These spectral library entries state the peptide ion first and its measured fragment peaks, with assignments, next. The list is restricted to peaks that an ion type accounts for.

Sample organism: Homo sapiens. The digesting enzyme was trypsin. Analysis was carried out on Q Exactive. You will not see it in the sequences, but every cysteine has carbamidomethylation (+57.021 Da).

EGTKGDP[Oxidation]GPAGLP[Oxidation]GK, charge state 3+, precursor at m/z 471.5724
-----
	101.072 (190) "int(AG-CO)"
	102.056 (76) "a1+"
	127.087 (410) "int(GP-CO)"
	129.066 (141) "int(AG)"
	129.102 (463) "y1-H2O+"
	130.087 (53) "y1-NH3+"
	141.102 (105) "int(PA-CO)"
	143.082 (114) "int(P[Oxidation]G-CO)"
	143.118 (113) "int(GL-CO)"
	145.061 (19) "int(GD-CO)"
	147.113 (126) "y1+"
	155.081 (197) "int(GP)"
	159.077 (97) "a2+"
	169.061 (22) "b2-H2O+"
	169.097 (77) "int(PA)"
	171.077 (179) "int(P[Oxidation]G)"
	171.114 (26) "int(GL)"
	173.056 (19) "int(GD)"
	186.124 (94) "y2-H2O+"
	187.071 (54) "b2+"
	204.135 (83) "y2+"
	226.119 (94) "int(GPA)"
	230.149 (15) "int(TK)"
	268.128 (20) "int(P[Oxidation]GP)"
	299.171 (104) "y3-H2O+"
	301.153 (22) "int(KGD)"
	317.182 (999) "y3+"
	328.192 (458) "y7++"
	339.204 (75) "int(PAGL)"
	342.156 (68) "b7-H2O++"
	371.160 (17) "b8-NH3++"
	419.195 (20) "b9-H2O++"
	430.267 (29) "y4+"
	455.227 (53) "b5-H2O+"
	487.287 (271) "y5+"
	509.270 (26) "int(P[Oxidation]GPAGL)"
	558.325 (351) "y6+"
	570.252 (427) "b6-H2O+"
	588.264 (79) "b6+"
	613.819 (30) "y13++"
	655.378 (192) "y7+"
	712.397 (24) "y8+"
	740.320 (530) "b8-H2O+"
	758.333 (309) "b8+"
-----
ID confidence: highly likely, 90%